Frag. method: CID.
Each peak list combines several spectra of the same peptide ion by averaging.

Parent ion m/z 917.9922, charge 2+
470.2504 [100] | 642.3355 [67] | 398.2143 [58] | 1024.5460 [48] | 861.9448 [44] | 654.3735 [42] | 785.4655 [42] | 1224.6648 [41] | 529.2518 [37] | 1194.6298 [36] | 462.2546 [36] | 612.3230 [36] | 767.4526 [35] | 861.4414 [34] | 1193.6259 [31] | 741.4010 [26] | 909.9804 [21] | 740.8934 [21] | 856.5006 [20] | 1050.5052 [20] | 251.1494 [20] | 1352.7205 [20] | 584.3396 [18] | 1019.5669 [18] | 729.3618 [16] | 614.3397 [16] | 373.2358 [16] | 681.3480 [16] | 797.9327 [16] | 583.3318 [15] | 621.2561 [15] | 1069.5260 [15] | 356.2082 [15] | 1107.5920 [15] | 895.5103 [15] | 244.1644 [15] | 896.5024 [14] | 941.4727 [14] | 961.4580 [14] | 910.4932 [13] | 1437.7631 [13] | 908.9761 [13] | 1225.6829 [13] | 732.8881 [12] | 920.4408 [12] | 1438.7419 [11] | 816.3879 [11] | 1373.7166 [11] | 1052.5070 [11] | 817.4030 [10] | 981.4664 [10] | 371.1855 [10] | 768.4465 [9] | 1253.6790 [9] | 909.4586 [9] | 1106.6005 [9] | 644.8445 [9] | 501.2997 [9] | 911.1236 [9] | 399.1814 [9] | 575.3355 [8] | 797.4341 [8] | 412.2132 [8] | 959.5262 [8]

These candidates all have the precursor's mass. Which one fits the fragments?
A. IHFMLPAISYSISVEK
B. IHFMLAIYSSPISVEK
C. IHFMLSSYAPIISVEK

Final answer: C, IHFMLSSYAPIISVEK.

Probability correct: 99%
Matched peaks:
462.2546 → y4
575.3355 → y5
785.4655 → y7
856.5006 → y8
1019.5669 → y9
1106.6005 → y10
1193.6259 → y11
1437.7631 → y13
861.4414 → y15++
251.1494 → b2
398.2143 → b3
529.2518 → b4
642.3355 → b5
729.3618 → b6
816.3879 → b7
1050.5052 → b9
1373.7166 → b12
767.4526 → y7-H2O
768.4465 → y7-NH3
644.8445 → y12-H2O++
961.4580 → b8-H2O
614.3397 → a5
908.9761 → precursor-H2O++
909.4586 → precursor-NH3++
817.4030 → b7 isotope
861.9448 → y15++ isotope
1194.6298 → y11 isotope